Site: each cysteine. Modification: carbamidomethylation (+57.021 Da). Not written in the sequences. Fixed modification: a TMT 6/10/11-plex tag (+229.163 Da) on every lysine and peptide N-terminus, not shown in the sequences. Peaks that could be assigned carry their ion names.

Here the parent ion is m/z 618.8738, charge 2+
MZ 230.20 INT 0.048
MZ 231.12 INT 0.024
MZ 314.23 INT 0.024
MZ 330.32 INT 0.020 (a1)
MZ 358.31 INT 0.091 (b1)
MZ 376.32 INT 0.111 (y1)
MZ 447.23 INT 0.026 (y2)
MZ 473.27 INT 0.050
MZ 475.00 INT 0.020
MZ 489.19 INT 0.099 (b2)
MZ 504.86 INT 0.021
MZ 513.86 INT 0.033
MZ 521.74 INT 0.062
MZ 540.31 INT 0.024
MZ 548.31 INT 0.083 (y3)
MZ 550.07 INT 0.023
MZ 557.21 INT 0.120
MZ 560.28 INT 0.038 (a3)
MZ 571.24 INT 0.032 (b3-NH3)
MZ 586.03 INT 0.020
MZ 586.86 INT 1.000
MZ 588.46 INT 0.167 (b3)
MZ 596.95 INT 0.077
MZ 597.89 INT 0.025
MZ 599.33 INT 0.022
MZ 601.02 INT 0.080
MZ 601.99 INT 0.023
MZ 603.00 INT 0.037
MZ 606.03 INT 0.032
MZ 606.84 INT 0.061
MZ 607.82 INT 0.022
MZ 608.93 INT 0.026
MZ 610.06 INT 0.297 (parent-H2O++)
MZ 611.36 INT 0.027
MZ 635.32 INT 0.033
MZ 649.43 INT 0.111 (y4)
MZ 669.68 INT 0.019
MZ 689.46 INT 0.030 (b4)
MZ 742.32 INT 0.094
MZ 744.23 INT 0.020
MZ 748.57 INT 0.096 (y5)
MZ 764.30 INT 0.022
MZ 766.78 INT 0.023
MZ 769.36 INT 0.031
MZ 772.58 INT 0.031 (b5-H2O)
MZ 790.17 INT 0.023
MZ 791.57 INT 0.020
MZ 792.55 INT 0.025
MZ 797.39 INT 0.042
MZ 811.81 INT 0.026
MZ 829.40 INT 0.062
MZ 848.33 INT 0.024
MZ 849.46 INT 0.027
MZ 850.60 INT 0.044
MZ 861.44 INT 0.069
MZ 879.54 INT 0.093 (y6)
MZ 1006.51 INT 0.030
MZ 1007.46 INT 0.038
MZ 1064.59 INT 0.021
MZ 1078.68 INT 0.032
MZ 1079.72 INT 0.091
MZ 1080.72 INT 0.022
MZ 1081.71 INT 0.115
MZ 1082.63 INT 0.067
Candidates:
1. QMVTTAK (prob. 99%)
Elemental formula: C48[13C]8H99N11[15N]2O15S; Intensity explained: 31%; Cleavages seen: 6 of 6; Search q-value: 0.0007; Protein match: Rho GTPase-activating protein 17 (PAPYR_1046, A0ABQ8UU91); Protein positions: 564-570; Species: Paratrimastix pyriformis

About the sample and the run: Taxonomy: Paratrimastix pyriformis. Recorded for this sample: material: cells; tmt channels: differential centrifugation subcellular fractions (LOPIT). The digest was prepared with trypsin. Fragment spectra were generated by CID and measured on Orbitrap Fusion. Expect fragment mass errors of up to 0.5 m/z.